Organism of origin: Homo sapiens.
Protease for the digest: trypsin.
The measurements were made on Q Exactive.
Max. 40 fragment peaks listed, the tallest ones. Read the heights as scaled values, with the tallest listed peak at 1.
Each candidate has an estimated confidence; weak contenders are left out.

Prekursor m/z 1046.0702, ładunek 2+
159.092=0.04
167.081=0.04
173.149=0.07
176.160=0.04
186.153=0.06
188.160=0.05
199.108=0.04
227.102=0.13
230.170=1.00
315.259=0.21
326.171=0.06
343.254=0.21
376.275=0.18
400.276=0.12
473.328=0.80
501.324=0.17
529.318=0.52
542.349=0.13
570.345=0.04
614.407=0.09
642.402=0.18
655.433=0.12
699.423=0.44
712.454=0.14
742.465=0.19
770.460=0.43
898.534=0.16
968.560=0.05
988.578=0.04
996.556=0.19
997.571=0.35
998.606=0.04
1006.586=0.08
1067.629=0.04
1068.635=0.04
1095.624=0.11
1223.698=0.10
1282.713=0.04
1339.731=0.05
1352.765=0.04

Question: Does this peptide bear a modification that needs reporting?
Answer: Yes. To report: a TMT 6/10/11-plex tag on the N-terminus, phosphorylation on S13 and a TMT 6/10/11-plex tag on K15.

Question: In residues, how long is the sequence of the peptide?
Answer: Number of residues: 15.

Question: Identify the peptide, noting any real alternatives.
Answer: [+229.1629]-IGELGAPEVWGLS[+79.9663]PK[+229.1629] (99%)

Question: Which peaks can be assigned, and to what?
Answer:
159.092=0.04 W immonium
167.081=0.04 ?
173.149=0.07 ?
176.160=0.04 ?
186.153=0.06 ?
188.160=0.05 ?
199.108=0.04 int(PE-CO)
227.102=0.13 int(PE)
230.170=1.00 whole tag
315.259=0.21 a(1)
326.171=0.06 int(PEV)
343.254=0.21 b(1)
376.275=0.18 y(1)
400.276=0.12 b(2)
473.328=0.80 y(2)
501.324=0.17 a(3)
529.318=0.52 b(3)
542.349=0.13 y(3)-H3PO4
570.345=0.04 ?
614.407=0.09 a(4)
642.402=0.18 b(4)
655.433=0.12 y(4)-H3PO4
699.423=0.44 b(5)
712.454=0.14 y(5)-H3PO4
742.465=0.19 a(6)
770.460=0.43 b(6)
898.534=0.16 y(6)-H3PO4
968.560=0.05 a(8)
988.578=0.04 ?
996.556=0.19 b(8)
997.571=0.35 ?
998.606=0.04 ?
1006.586=0.08 ?
1067.629=0.04 a(9)
1068.635=0.04 a(9) iso1
1095.624=0.11 b(9)
1223.698=0.10 y(9)-H3PO4
1282.713=0.04 ?
1339.731=0.05 ?
1352.765=0.04 ?

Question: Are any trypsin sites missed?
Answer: No missed sites.